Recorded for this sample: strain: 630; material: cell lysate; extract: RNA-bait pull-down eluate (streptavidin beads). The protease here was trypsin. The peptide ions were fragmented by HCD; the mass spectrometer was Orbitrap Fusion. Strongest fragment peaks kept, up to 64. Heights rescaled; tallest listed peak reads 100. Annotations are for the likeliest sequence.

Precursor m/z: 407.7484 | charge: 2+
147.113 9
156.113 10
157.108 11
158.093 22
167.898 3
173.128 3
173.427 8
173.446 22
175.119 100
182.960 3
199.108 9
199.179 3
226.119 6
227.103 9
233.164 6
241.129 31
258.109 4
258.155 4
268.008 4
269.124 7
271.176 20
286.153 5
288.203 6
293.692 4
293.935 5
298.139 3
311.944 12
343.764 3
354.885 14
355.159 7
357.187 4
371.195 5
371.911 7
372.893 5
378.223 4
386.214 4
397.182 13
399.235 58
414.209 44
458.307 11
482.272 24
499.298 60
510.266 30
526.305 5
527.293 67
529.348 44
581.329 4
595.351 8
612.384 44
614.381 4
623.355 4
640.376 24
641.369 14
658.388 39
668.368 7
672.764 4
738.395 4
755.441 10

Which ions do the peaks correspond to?
y1-H2O = 157.108, y1-NH3 = 158.093, y1 = 175.119, int(EAG) = 258.109, a2 = 258.155, b2-NH3 = 269.124, y2-NH3 = 271.176, b2 = 286.153, y2 = 288.203, b3 = 357.187, int(EAGI) = 371.195, a4 = 386.214, b4-NH3 = 397.182, p-NH3 2+ = 399.235, b4 = 414.209, y4 = 458.307, a5 = 499.298, b5-NH3 = 510.266, b5 = 527.293, y5 = 529.348, a6 = 612.384, b6-NH3 = 623.355, b6 = 640.376, y6 = 658.388

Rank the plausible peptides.
REAGIIR
Confidence: 99%

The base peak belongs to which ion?
At m/z 175.119: y1, corresponding to the last residue (R), charge 1+.

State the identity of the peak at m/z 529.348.
Assignment for m/z 529.348: y5, i.e. the last 5 residues (AGIIR), charge 1+.